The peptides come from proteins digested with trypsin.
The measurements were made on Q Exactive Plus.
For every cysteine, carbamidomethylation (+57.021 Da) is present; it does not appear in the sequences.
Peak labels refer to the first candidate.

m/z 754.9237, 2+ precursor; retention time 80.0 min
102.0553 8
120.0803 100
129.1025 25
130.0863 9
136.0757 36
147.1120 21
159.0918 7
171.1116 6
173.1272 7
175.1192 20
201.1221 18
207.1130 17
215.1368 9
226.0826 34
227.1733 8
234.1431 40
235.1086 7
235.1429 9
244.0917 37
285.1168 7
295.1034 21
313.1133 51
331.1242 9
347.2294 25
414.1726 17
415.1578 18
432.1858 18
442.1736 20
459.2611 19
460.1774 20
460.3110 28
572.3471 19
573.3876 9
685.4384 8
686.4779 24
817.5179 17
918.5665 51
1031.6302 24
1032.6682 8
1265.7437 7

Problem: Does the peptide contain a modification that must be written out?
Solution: No.

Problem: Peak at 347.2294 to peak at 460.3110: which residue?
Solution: The gap equals 113.0816 and corresponds to leucine or isoleucine (L/I), which has a residue mass of 113.0841.

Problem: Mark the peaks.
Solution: 147.1120: y1 | 234.1431: y2 | 347.2294: y3 | 460.3110: y4 | 686.4779: y6 | 817.5179: y7 | 918.5665: y8 | 1265.7437: y11 | 244.0917: b2 | 331.1242: b3 | 129.1025: y1-H2O | 130.0863: y1-NH3 | 226.0826: b2-H2O | 313.1133: b3-H2O | 460.1774: b4-H2O | 102.0553: a1 | 173.1272: int LS-CO | 201.1221: int LS | 207.1130: int SF-CO | 215.1368: int LT | 227.1733: int LL | 235.1086: int SF | 459.2611: int LTML | 120.0803: imm(F)

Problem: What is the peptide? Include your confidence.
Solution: ENSFLTMLLLLSK (very high)

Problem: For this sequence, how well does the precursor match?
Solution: From the calculated m/z, 754.9233, an error of +0.6 ppm follows.

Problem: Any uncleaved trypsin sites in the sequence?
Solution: Missed sites: 0.

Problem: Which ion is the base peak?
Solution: m/z 120.0803 represents imm(F), namely the immonium ion of phenylalanine.